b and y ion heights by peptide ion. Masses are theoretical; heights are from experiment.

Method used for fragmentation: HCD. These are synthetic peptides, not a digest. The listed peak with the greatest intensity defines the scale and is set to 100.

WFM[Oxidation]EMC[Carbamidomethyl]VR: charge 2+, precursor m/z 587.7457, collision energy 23
175.119 10 y1
274.187 3 y2
334.155 42 b2
421.172 9 y6(2+)
434.218 10 y3
481.190 3 b3
494.706 11 y7(2+)
565.258 7 y4
610.233 2 b4
694.301 9 y5
741.273 1 b5
841.336 100 y6
988.405 27 y7
1000.373 2 b7

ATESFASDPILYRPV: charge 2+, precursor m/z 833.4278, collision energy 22
173.092 8 b2
215.139 33 y2
302.135 7 b3
371.240 53 y3
389.167 17 b4
534.303 37 y4
536.235 16 b5
607.272 27 b6
639.348 3 y11(2+)
647.388 36 y5
682.864 4 y12(2+)
694.304 10 b7
726.362 21 b13(2+)
747.385 10 y13(2+)
760.472 4 y6
774.888 3 b14(2+)
797.909 3 y14(2+)
809.331 40 b8
857.524 100 y7
906.384 1 b9
972.551 36 y8
1019.468 15 b10
1059.583 70 y9
1130.620 69 y10
1132.552 14 b11
1277.689 20 y11
1295.615 13 b12
1364.721 15 y12
1451.717 16 b13
1493.763 2 y13

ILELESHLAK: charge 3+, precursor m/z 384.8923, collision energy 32
147.113 100 y1
218.150 28 y2
227.175 21 b2
234.650 3 y4(2+)
278.166 5 y5(2+)
331.234 30 y3
342.687 3 y6(2+)
356.218 4 b3
399.229 10 y7(2+)
463.751 2 y8(2+)
468.293 16 y4
469.302 4 b4
555.325 46 y5
684.367 49 y6
685.377 17 b6
797.452 44 y7
822.436 1 b7
926.494 15 y8

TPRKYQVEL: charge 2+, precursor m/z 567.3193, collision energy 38
132.102 41 y1
199.108 8 b2
261.145 10 y2
323.687 11 b5(2+)
355.209 24 b3
360.213 5 y3
387.716 57 b6(2+)
437.251 34 b7(2+)
483.304 25 b4
488.271 10 y4
501.772 15 b8(2+)
516.795 5 y8(2+)
646.367 31 b5
774.426 100 b6
873.494 25 b7
935.531 3 y7
1002.537 13 b8
1032.584 3 y8

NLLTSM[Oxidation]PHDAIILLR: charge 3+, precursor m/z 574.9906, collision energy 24
175.119 1 y1
228.134 21 b2
288.203 1 y2
314.231 1 y5(2+)
341.218 10 b3
401.287 1 y3
442.266 1 b4
475.793 1 y8(2+)
514.371 1 y4
524.319 6 y9(2+)
597.837 3 y10(2+)
627.455 1 y5
641.353 14 y11(2+)
691.877 58 y12(2+)
698.492 1 y6
748.419 100 y13(2+)
804.961 2 y14(2+)
813.519 1 y7
950.578 1 y8
1047.631 5 y9
1194.666 1 y10
1281.698 1 y11

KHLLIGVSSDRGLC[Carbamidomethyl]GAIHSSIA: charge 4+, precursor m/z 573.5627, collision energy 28
203.139 14 y2
246.668 4 b4(2+)
266.161 6 b2
303.210 10 b5(2+)
331.721 7 b6(2+)
379.245 13 b3
381.255 28 b7(2+)
424.771 5 b8(2+)
492.329 28 b4
514.262 11 y5
555.635 8 b16(3+)
605.413 21 b5
639.016 9 b18(3+)
662.435 31 b6
668.027 12 b19(3+)
678.838 6 y13(2+)
697.037 21 b20(3+)
722.354 47 y14(2+)
755.405 9 y8
761.503 14 b7
765.870 100 y15(2+)
843.915 29 y17(2+)
889.491 11 b17(2+)

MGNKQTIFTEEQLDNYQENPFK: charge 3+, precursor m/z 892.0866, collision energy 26
147.113 11 y1
189.069 2 b2
294.181 8 y2
303.112 5 b3
330.660 3 b6(2+)
391.234 67 y3
431.207 7 b4
460.737 2 b8(2+)
505.277 31 y4
511.260 8 b9(2+)
559.266 16 b5
575.782 10 b10(2+)
634.320 28 y5
640.303 20 b11(2+)
660.313 18 b6
698.331 4 y11(2+)
704.332 29 b12(2+)
760.874 12 b13(2+)
762.378 32 y6
773.397 64 b7
818.388 6 b14(2+)
875.409 5 b15(2+)
877.897 4 y14(2+)
920.466 38 b8
925.441 34 y7
951.431 3 y15(2+)
956.941 11 b16(2+)
1021.514 15 b9
1039.484 36 y8
1085.491 3 b18(2+)
1142.513 6 b19(2+)
1150.556 17 b10
1154.511 100 y9
1243.595 3 y20(2+)
1267.595 56 y10
1279.599 14 b11
1395.654 20 y11
1407.657 11 b12
1524.697 11 y12
1635.768 4 b14
1653.739 5 y13
1754.787 3 y14

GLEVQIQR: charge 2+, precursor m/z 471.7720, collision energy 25
171.113 72 b2
175.119 17 y1
272.664 4 y4(2+)
300.155 47 b3
303.178 31 y2
322.198 5 y5(2+)
386.719 5 y6(2+)
399.224 11 b4
416.262 43 y3
443.261 1 y7(2+)
527.282 10 b5
544.320 90 y4
640.366 3 b6
643.389 96 y5
772.431 100 y6

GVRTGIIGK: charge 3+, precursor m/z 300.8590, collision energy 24
147.113 26 y1
157.097 3 b2
159.113 18 y3(2+)
204.134 100 y2
215.655 2 y4(2+)
236.137 4 b5(2+)
313.198 5 b3
317.218 81 y3
372.740 57 y7(2+)
414.246 5 b4
422.274 9 y8(2+)
430.302 4 y4
471.267 70 b5
487.324 3 y5
584.352 47 b6

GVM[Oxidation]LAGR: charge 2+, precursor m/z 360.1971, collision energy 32
157.097 55 b2
175.119 56 y1
232.140 32 y2
282.152 8 y5(2+)
303.178 84 y3
304.133 27 b3
416.262 100 y4
563.297 56 y5

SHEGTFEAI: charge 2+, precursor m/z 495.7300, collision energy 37
132.102 100 y1
203.139 40 y2
225.098 82 b2
354.141 38 b3
411.162 10 b4
512.210 28 b5
659.278 27 b6
788.321 30 b7